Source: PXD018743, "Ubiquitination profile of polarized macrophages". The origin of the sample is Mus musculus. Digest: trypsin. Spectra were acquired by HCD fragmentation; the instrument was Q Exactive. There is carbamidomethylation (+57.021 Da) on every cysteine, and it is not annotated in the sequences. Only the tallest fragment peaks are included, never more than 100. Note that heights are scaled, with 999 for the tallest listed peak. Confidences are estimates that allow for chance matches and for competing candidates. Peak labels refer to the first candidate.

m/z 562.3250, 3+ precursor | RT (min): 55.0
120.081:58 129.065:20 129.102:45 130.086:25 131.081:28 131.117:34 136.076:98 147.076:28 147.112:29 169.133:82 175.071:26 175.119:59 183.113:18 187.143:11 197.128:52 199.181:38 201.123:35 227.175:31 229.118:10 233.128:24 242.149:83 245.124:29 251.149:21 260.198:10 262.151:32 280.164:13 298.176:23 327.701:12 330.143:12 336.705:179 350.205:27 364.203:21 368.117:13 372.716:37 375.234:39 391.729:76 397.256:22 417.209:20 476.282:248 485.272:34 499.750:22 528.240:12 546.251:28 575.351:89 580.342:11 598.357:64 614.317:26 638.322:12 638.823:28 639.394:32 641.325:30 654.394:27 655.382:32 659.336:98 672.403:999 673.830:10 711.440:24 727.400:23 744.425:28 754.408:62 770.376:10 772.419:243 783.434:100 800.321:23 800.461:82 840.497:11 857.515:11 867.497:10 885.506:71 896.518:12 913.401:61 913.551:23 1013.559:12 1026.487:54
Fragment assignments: 175.12 = y1 +R, 262.15 = y2 +S, 375.23 = y3 +I, 476.28 = y4 +T, 575.35 = y5 +V, 672.40 = y6 +P, 336.71 = y6^2, 800.46 = y7 +Q, 913.55 = y8 +L, 175.07 = b2 +SS, 417.21 = b3 +K(gg), 546.25 = b4 +E, 659.34 = b5 +L, 772.42 = b6 +L, 885.51 = b7 +L, 1013.56 = b8 +Q, 245.12 = y2-NH3, 654.39 = y6-H2O, 655.38 = y6-NH3, 327.70 = y6-H2O^2, 783.43 = y7-NH3, 391.73 = y7-H2O^2, 896.52 = y8-NH3, 528.24 = b4-H2O, 641.33 = b5-H2O, 754.41 = b6-H2O, 867.50 = b7-H2O, 147.08 = a2, 744.43 = a6, 169.13 = internal-PV-CO, 183.11 = internal-VT-H2O, 197.13 = internal-PV, 199.18 = internal-LL-CO, 201.12 = internal-VT, 227.18 = internal-LL, 242.15 = internal-LQ, 280.16 = internal-PVT-H2O, 298.18 = internal-PVT, 485.27 = internal-K(gg)EL, 598.36 = internal-K(gg)ELL
Rank 1: SSK(gg)ELLLQPVTISR (prob. 99%)
Mods: a diglycine remnant of ubiquitin on K3
Precursor error: +0.7 ppm
Share of listed intensity explained: 78%
Cleavages seen: 12 of 13
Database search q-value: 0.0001
Source protein: Actin-related protein 2/3 complex subunit 4 (Arpc4, P59999)
Residues: 42-55
Protein's organism: Mus musculus